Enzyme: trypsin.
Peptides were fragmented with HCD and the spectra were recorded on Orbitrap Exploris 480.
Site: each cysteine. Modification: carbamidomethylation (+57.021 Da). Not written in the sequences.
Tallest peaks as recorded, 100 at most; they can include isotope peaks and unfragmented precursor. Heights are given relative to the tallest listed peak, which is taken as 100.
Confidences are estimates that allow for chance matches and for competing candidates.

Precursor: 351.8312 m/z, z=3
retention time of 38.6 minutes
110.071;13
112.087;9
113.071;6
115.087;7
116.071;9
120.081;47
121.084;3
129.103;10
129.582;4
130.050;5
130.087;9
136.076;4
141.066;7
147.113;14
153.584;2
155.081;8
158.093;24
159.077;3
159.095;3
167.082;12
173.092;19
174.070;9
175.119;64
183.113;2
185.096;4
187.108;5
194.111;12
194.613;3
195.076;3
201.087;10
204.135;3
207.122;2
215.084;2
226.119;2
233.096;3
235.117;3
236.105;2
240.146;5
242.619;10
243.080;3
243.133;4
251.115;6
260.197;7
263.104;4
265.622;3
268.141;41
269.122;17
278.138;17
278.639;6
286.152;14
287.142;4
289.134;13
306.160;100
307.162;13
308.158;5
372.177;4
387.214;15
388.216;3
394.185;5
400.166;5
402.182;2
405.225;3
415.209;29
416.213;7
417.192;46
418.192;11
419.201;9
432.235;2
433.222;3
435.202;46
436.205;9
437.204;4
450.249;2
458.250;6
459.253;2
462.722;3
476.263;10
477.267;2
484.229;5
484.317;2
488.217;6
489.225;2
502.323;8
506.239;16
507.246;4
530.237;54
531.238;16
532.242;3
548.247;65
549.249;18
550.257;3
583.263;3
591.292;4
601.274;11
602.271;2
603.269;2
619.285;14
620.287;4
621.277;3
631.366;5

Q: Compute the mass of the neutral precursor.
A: Neutral mass: 1052.472 Da; formula: (m/z − 1.00728) × 3.

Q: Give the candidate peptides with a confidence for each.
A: ERFDAEMR (near certain, 99%)

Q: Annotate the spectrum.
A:
306.16  y2
548.25  b4
175.12  y1
530.24  b4-H2O
120.08  F immonium
417.19  y3-H2O
435.20  y3
268.14  b2-H2O
415.21  b3-H2O
158.09  y1-NH3
173.09  internal AE-CO
549.25  b4 iso1
269.12  b2-NH3
531.24  b4-H2O iso1
506.24  y4
619.29  b5
286.15  b2
307.16  y2 iso1
289.13  y2-NH3
418.19  y3-H2O iso1
601.27  b5-H2O
201.09  internal AE
436.21  y3 iso1
419.20  internal RFD
112.09  R-NH3 immonium
416.21  b3-H2O iso1
620.29  b5 iso1
591.29  a5
263.10  internal FD
507.25  y4 iso1
437.20  y3 iso2
265.62  b4-H2O++
433.22  b3
550.26  b4 iso2
121.08  F immonium iso1
405.23  a3
159.10  y1-NH3 iso1
532.24  b4-H2O iso2
462.72  y7++
153.58  y2++

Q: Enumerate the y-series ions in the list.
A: y1, y2, y3, y4 and y7.

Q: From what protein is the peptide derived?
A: SHSP domain-containing protein (692534, A0A8R2M0T1), residues 29 to 36 (other genes whose proteins hold it: 1).

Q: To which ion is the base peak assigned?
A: The ion y2 gives the peak at m/z 306.160; it corresponds to the last 2 residues (MR), charge 1+.